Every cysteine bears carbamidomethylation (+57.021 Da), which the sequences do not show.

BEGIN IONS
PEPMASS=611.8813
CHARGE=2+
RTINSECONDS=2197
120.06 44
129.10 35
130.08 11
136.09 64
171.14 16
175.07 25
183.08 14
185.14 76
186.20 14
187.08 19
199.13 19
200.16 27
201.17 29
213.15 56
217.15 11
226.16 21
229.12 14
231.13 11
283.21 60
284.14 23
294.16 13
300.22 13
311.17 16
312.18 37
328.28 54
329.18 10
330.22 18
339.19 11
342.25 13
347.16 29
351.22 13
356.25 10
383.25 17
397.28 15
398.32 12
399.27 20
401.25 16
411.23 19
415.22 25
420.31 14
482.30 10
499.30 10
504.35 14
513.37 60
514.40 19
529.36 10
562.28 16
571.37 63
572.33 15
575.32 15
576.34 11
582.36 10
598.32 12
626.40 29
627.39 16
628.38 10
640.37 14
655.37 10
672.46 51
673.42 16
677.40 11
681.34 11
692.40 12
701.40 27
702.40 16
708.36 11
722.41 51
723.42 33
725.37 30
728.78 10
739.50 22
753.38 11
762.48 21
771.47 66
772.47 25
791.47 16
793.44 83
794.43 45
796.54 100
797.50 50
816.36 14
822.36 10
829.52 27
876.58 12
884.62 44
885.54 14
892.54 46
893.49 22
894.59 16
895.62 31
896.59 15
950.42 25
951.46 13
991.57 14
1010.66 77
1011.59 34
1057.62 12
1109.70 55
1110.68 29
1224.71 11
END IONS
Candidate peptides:
* IVDVGLIPQIR: 0.99
Mods: none; Mass error: +2.9 ppm; Cleavages seen: 8 of 10; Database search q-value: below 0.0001; From protein: Sulfite reductase (Ferredoxin) (Nmar_0679, A9A486); Location: 194-204; Organism: Nitrosopumilus maritimus; Measured neutral mass: 1221.748 Da
Identified fragments:
175.07 y1
513.37 y4
626.40 y5
739.50 y6
796.54 y7
895.62 y8
1010.66 y9
1109.70 y10
213.15 b2
328.28 b3
692.40 b7-H2O
185.14 a2
300.22 a3
399.27 a4 or y3-NH3
514.40 y4+i
627.39 y5+i
797.50 y7+i
896.59 y8+i
1011.59 y9+i
1110.68 y10+i

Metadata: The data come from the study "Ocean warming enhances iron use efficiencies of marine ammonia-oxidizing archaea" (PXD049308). The sample was prepared from Nitrosopumilus maritimus SCM1. The digestion used trypsin. Instrument | Orbitrap Fusion. Fragment masses are of low resolution, good to about 0.5 m/z.